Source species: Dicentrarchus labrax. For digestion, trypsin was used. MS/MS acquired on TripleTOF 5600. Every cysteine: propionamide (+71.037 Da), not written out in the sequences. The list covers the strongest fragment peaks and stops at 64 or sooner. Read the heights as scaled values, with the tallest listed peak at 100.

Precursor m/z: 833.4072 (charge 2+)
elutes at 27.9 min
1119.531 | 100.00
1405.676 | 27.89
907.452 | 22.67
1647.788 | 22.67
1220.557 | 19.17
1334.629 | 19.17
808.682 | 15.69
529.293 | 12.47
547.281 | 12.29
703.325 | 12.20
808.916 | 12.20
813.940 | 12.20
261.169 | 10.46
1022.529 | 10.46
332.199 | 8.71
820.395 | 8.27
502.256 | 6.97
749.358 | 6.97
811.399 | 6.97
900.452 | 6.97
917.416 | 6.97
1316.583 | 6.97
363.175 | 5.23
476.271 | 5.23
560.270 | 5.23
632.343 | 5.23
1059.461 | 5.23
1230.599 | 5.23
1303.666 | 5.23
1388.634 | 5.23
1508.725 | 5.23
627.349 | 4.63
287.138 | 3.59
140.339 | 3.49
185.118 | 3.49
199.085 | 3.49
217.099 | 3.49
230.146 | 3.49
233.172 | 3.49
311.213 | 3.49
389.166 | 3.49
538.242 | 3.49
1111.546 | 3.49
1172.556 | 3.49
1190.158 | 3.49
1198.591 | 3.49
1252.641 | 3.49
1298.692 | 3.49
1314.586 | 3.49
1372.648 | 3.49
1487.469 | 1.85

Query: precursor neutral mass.
A neutral mass of 1664.800 Da follows from (m/z − 1.00728) × 2.

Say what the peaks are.
1119.531 [y10] | 1405.676 [y13] | 907.452 [y8] | 1220.557 [y11] | 1334.629 [y12] | 547.281 [b5] | 703.325 [y13++] | 332.199 [b3] | 1316.583 [y12-H2O] | 363.175 [y3] | 476.271 [y4] | 560.270 [y10++] | 1388.634 [y13-NH3] | 287.138 [internal ANT] | 1172.556 [b11-H2O]

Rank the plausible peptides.
IFANTPDSACVLGMR
Assignment confidence: 0.99
Also possible: none

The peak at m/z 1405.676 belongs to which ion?
m/z: 1405.676 | Ion: y13 | Description: the last 13 residues (ANTPDSACVLGMR), charge 1+

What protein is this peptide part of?
ATP-dependent 6-phosphofructokinase (A0A8C4DF03), residues 736 to 750; number of other genes with the same peptide: 17.

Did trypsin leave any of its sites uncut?
No, none.